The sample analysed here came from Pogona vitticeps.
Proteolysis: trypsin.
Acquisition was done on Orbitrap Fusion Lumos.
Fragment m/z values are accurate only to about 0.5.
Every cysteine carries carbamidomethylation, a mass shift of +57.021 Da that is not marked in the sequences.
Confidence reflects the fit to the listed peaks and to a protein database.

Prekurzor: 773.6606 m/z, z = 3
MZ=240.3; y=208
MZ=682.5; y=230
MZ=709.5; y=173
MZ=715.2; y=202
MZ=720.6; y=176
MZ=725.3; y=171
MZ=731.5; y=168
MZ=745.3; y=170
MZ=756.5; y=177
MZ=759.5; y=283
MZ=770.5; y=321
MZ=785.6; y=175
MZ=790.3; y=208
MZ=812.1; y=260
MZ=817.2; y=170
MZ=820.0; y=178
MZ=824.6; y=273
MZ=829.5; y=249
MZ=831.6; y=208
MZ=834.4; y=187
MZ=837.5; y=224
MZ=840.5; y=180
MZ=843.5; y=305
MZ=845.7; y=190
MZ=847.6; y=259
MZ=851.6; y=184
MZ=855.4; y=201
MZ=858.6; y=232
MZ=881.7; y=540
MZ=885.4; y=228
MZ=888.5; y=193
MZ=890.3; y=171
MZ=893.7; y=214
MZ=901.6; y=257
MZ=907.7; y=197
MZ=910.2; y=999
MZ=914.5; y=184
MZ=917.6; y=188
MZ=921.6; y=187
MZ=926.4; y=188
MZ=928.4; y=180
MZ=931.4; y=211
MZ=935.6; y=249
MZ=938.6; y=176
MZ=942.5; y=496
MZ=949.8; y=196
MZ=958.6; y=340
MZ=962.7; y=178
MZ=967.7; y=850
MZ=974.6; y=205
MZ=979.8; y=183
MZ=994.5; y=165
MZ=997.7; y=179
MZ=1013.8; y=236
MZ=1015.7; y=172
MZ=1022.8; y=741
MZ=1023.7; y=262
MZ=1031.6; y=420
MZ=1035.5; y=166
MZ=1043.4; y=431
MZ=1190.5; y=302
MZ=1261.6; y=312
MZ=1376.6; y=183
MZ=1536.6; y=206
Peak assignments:
  910.2 y(15)++
  967.7 y(16)++
  881.7 y(14)++
  942.5 y(7)+
  1043.4 y(8)+
  1031.6 y(17)++
  958.6 y(16)-H2O++
  770.5 y(5)+
  1261.6 y(10)+
  1190.5 y(9)+
  885.4 y(6)+
  1536.6 y(12)+
  855.4 b(16)++
  926.4 b(9)-NH3+
  1376.6 y(11)+
Peptide matches:
#1 GTVQDGPQCDAFTGDCFCKR (very high)
PTMs: only the fixed ones
Precursor mass error: +3.7 ppm
Backbone bonds with an ion: 13 of 19
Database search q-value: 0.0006
From protein: Laminin subunit beta-2 (LAMB2, A0A6J0TR89)
Species: Pogona vitticeps
Observed mass: 2317.960 Da
Order taken from the database: G1-V3, P7-Q8, F17-R20